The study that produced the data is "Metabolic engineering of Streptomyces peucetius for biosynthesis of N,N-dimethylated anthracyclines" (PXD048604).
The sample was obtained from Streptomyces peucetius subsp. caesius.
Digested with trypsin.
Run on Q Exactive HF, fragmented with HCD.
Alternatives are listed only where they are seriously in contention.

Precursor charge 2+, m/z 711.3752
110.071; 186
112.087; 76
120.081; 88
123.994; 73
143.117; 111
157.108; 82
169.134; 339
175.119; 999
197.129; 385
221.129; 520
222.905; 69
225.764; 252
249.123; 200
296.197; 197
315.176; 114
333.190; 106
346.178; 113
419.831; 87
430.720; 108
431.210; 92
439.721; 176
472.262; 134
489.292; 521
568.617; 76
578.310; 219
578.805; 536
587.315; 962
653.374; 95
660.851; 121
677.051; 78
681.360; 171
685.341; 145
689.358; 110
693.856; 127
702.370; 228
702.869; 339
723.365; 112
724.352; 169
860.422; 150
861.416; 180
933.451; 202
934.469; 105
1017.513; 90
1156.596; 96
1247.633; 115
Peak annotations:
175.119  y1+
489.292  y4+
439.721  y7++
587.315  y10++
660.851  y11++
249.123  b2+
346.178  b3+
933.451  b8+
1247.633  b11+
157.108  y1-H2O+
472.262  y4-NH3+
723.365  y6-H2O+
724.352  y6-NH3+
860.422  y7-H2O+
861.416  y7-NH3+
430.720  y7-H2O++
431.210  y7-NH3++
1156.596  y10-NH3+
578.310  y10-H2O++
578.805  y10-NH3++
221.129  a2+
702.370  p-H2O++
702.869  p-NH3++
169.134  int PV-CO
197.129  int PV
296.197  int PVV
315.176  int GTR
685.341  int PVVHHD
110.071  imm H
112.087  imm R-NH3
120.081  imm F
Assignment: TFPVVHHDGTRR (99%)
Modified residues: none
Chemical formula: C62H96N22O17
Monoisotopic mass: 1420.7324 Da
Precursor mass error: +2.4 ppm
Explained intensity: 84%
Backbone bonds with an ion: 6 of 11